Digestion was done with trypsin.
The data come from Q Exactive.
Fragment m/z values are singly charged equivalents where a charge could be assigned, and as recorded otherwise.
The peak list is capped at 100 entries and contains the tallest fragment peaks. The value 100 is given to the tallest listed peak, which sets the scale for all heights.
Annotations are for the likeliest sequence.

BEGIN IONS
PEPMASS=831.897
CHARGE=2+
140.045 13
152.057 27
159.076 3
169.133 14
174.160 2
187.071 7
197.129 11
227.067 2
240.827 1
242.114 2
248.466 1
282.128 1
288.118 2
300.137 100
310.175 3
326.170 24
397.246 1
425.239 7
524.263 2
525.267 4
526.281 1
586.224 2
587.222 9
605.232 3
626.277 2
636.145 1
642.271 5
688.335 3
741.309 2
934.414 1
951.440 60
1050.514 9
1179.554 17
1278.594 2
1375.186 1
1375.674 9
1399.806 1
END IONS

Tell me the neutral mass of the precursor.
Taking the proton mass 1.00728 off the m/z and then multiplying by 2 gives 1661.779 Da.

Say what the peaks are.
310.18 → y2+
626.28 → y5+
741.31 → y6+
951.44 → y8+
1050.51 → y9+
1179.55 → y10+
1375.67 → y12+
688.34 → y12++
187.07 → b2+
288.12 → b3+
934.41 → y8-NH3+
159.08 → a2+
326.17 → PVE internal
425.24 → PVEV internal
642.27 → PIDNSD internal

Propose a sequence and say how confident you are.
DATPVEVPIDNSDYK
Estimated probability: 0.99
Other candidates: none in contention